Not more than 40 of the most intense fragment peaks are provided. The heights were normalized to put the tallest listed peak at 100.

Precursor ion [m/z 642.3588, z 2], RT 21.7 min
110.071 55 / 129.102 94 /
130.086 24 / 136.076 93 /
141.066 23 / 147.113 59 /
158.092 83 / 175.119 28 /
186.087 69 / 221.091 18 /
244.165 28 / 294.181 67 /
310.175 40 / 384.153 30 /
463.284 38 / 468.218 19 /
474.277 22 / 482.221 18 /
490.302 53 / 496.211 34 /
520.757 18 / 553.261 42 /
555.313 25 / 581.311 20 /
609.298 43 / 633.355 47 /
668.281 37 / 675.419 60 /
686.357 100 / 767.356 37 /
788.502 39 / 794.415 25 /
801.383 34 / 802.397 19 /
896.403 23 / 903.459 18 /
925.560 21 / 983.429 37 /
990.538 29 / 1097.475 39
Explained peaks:
129.102 y(1)-H2O
294.181 y(2)
675.419 y(6)
147.113 y(1)
110.071 H immonium
490.302 y(4)
633.355 precursor-H2O++
609.298 b(6)
788.502 y(7)
463.284 y(8)++
496.211 b(5)
990.538 b(10)
794.415 b(8)
130.086 y(1)-NH3
925.560 y(8)
468.218 a(5)
Ranking:
1) AGTEHLGKPVFK | 0.99
Matched intensity: 44% | Cleavages seen: 6 of 11 | Protein match: Succinate--CoA ligase [ADP/GDP-forming] subunit alpha, mitochondrial (A0A7M7IVN7) | Species: Nasonia vitripennis
Probable second peptide in the scan: NANSEVDAGDYK [z=2] - b(2) 186.087, y(2) 310.175, y(4) 482.221, y(5) 553.261, y(7) 767.356, y(8) 896.403, y(9) 983.429, y(10) 1097.475

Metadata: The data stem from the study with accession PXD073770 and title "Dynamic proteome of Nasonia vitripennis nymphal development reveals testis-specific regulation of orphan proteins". Sample species: Nasonia vitripennis. Digestion enzyme: trypsin. Instrument used: Q Exactive HF.